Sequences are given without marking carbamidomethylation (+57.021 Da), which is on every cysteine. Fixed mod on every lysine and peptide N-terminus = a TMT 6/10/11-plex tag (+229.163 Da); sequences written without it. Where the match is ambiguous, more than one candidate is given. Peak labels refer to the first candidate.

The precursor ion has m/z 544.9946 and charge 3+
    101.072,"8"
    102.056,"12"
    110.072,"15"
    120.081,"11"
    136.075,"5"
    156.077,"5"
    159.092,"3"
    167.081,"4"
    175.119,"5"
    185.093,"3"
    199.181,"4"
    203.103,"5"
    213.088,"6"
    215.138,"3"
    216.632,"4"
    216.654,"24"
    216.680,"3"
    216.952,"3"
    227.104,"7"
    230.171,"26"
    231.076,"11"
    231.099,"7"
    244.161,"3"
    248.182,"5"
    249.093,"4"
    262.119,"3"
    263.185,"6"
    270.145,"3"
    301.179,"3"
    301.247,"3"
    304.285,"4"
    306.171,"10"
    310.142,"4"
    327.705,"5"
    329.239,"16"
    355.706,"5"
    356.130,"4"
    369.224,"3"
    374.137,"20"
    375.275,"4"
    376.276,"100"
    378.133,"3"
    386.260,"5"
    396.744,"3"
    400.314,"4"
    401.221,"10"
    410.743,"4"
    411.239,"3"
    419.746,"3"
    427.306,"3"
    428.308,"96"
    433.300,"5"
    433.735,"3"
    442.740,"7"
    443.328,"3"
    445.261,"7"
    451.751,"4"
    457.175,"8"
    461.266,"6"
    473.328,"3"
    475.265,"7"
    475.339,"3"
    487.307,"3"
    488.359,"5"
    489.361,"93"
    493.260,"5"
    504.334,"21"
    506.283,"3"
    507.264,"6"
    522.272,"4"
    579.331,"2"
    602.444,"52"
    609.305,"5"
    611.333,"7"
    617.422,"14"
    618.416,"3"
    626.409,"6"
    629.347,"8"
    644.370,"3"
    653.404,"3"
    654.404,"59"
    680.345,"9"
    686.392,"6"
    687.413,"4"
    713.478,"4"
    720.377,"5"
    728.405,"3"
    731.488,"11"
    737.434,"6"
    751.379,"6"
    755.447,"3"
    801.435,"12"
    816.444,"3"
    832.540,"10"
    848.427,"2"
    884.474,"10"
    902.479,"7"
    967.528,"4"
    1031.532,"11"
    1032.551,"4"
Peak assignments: 376.276 y_1; 428.308 b_2; 489.361 y_2; 654.404 b_4; 602.444 y_3; 230.171 whole tag; 374.137 int PEM[Oxidation]; 329.239 b_1; 801.435 b_5; 102.056 imm(E); 731.488 y_4; 1031.532 b_7; 884.474 b_6-H2O; 832.540 y_5; 231.099 int TE; 902.479 b_6; 227.104 int PE; 213.088 int TE-H2O; 626.409 a_4; 203.103 int TE-CO; 249.093 int M[Oxidation]T; 967.528 b_7-CH4SO; 713.478 y_4-H2O; 400.314 a_2; 356.130 int PEM[Oxidation]-H2O; 301.247 a_1; 378.133 int EM[Oxidation]T
Assignment: VVPEM[Oxidation]TEILK
Confidence: 99%
Calculated monoisotopic mass: 1631.9574 Da; Mass error: +2.8 ppm; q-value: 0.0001; Protein's organism: Rattus norvegicus; Measured neutral mass: 1631.962 Da

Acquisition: Taxonomy: Rattus norvegicus. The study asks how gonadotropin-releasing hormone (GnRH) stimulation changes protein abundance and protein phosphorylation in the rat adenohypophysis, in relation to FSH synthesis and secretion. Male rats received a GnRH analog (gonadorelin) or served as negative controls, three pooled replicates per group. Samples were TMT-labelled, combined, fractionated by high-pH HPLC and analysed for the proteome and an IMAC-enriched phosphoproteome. Experimental condition: material: adenohypophysis; multiplexed conditions: negative control and GnRH (gonadorelin) treated. Cleavage enzyme: trypsin. Acquired on Q Exactive HF with HCD.